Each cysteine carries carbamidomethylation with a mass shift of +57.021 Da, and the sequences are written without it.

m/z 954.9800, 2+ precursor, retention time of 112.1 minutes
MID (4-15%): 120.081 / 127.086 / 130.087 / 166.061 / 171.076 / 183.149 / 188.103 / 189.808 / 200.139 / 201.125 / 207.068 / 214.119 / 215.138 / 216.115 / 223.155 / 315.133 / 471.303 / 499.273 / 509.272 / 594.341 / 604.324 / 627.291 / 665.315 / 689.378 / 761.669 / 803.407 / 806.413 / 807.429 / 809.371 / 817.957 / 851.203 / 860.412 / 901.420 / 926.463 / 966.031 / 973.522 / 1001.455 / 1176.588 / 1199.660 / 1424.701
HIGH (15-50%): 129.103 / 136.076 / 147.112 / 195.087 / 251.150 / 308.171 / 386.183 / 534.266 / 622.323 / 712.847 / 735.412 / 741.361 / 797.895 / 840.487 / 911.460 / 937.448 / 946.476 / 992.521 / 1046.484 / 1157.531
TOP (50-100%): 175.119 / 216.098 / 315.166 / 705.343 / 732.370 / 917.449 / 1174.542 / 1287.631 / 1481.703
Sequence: TNVLGHLQQ(deam)GGAPTPFDR
Match probability: 99%
Mods: deamidation on Q9
Theoretical neutral mass: 1907.9490 Da
Precursor error: -1.8 ppm
Explained intensity: 66%
Source protein: ATP-dependent 6-phosphofructokinase, liver type (PFKL, P17858)
Position in protein: 655-672
Organism: Homo sapiens
Observed mass: 1907.945 Da
Order taken from the database: T1-N2, P13-T14, P15-D17
Annotated peaks: Imm-F 120.081; y1 175.119; a2 188.103; int(GH) 195.087; int(NV) 214.119; b2 216.098; int(HL-28) 223.155; int(HL) 251.150; int(LGH) 308.171; b3 315.166; y4 534.266; b6-18 604.324; b6 622.323; y13^2+ 712.847; y6 732.370; b7 735.412; y14^2+ 741.361; y15^2+ 797.895; y7 803.407; y8 860.412; y9 917.449; precursor-17^2+ 946.476; b9 992.521; y10 1046.484; y11-17 1157.531; y11 1174.542; y12 1287.631; y13 1424.701; y14 1481.703

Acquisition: The sample was prepared from Homo sapiens. Experimental condition: run type: fraction series; strain: HEK293; material: cells; dose: 250 µg peptide; fraction: 06. Proteins were digested with trypsin. The spectra were recorded with HCD fragmentation.